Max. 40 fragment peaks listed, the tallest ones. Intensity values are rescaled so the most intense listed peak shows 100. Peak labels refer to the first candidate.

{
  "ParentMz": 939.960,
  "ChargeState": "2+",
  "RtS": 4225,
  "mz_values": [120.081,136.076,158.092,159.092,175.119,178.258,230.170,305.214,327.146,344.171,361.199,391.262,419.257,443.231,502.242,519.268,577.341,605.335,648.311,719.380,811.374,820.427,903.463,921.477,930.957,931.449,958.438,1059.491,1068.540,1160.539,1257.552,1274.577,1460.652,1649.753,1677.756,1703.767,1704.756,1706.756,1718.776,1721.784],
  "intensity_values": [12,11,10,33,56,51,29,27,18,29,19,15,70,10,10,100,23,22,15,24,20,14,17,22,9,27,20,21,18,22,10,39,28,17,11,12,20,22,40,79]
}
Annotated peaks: y1 +R at 175.119 | y2 +W at 361.199 | y4 +GT at 519.268 | y5 +E at 648.311 | y6 +Y at 811.374 | y7 +F at 958.438 | y8 +T at 1059.491 | y9 +T at 1160.539 | y10 +N at 1274.577 | y11 +W at 1460.652 | b1 +[TMTpro]-N at 419.257 | b2 +W at 605.335 | b3 +N at 719.380 | b4 +T at 820.427 | b5 +T at 921.477 | b6 +F at 1068.540 | y1-NH3 at 158.092 | y2-NH3 at 344.171 | y4-NH3 at 502.242 | y10-NH3 at 1257.552 | b5-H2O at 903.463 | a1 at 391.262 | a2 at 577.341 | precursor-H2O++ at 930.957 | precursor-NH3++ at 931.449 | Imm-F at 120.081 | Imm-Y at 136.076 | Imm-W at 159.092 | cleaved tag at 305.214
Best candidate: [TMTpro]-NWNTTFYEGTWR, probability 0.99
Modifications: a TMTpro tag on the N-terminus | Monoisotopic mass: 1877.9021 Da | Bond coverage: 10 of 11 | Protein: Calpain-1 catalytic subunit (Capn1, O35350) | Measured neutral mass: 1877.905 Da | Order not shown by the fragments: G9-T10

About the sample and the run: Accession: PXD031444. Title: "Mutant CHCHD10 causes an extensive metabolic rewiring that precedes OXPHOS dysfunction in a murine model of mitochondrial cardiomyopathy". organism=Mus musculus. Sample details: material: heart. The digestion used trypsin. MS/MS on Orbitrap Fusion Lumos, fragmentation by HCD.